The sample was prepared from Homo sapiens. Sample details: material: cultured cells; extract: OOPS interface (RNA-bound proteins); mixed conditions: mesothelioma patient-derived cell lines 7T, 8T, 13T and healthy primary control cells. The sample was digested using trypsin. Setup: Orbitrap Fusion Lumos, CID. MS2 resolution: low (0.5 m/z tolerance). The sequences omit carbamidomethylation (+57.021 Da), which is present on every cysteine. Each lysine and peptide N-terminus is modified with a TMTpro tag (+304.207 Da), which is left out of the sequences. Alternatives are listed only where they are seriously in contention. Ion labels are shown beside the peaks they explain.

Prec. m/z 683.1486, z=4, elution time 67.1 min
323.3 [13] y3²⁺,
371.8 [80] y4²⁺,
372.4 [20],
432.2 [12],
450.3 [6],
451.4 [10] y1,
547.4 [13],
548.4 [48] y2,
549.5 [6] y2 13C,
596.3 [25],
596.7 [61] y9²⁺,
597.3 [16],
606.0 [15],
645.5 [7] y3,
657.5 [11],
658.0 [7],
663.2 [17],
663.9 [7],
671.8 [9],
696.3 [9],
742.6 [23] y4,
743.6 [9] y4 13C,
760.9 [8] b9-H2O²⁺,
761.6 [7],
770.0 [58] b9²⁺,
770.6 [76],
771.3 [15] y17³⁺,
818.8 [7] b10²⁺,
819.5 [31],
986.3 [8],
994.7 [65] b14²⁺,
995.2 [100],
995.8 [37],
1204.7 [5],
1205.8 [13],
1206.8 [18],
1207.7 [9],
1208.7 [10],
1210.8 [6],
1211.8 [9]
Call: NKPGPYSSVPPPSAPPPK
Probability correct: 90%
Next best: none close
Chemical formula: C108[13C]21H204N24[15N]6O33
Matched intensity: 45%
Bonds covered: 7 of 17
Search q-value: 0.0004
Protein: Nucleolar and coiled-body phosphoprotein 1 (NOLC1, Q14978)